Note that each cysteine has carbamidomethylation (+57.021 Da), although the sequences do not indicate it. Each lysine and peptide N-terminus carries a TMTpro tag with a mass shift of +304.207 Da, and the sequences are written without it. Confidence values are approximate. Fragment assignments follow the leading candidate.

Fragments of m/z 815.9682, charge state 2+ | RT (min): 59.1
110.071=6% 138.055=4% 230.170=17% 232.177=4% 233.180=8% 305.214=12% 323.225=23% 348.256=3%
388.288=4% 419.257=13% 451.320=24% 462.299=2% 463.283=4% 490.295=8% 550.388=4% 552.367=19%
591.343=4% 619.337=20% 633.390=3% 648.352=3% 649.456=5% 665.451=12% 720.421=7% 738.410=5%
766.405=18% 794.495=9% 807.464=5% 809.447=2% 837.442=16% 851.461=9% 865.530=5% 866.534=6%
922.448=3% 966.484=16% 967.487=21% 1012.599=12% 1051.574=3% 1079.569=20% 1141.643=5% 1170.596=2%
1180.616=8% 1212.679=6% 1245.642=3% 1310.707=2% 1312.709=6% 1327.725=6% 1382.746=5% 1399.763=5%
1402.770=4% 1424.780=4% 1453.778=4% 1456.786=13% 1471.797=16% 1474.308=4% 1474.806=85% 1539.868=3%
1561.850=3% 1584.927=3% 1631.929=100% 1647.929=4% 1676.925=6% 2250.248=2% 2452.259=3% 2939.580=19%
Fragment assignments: 451.320 -> y1+; 552.367 -> y2+; 665.451 -> y3+; 794.495 -> y4+; 865.530 -> y5+; 1012.599 -> y6+; 1141.643 -> y7+; 1212.679 -> y8+; 419.257 -> b1+; 490.295 -> b2+; 619.337 -> b3+; 766.405 -> b4+; 837.442 -> b5+; 966.484 -> b6+; 1079.569 -> b7+; 1180.616 -> b8+; 462.299 -> a2+; 591.343 -> a3+; 738.410 -> a4+; 809.447 -> a5+; 1051.574 -> a7+; 305.214 -> tag ion; 866.534 -> y5+ isotope
Assignment: NAEFAEITK 0.99
PTMs: only the fixed ones; Calculated mass: 1629.9223 Da; Precursor mass error: -0.3 ppm; Intensity explained: 36%; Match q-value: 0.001; Taxon: Rattus norvegicus; Observed mass: 1629.922 Da; Specificity: one end was not made by the enzyme

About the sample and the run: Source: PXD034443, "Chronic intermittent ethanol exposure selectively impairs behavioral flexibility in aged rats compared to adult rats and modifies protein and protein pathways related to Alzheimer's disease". The sample material stems from Rattus norvegicus. Recorded for this sample: material: hippocampus; time: aged (70 weeks old at start); tmt mix: ethanol gavage and water gavage rats; fraction: 23. Digestion enzyme: trypsin. Spectra from Q Exactive HF.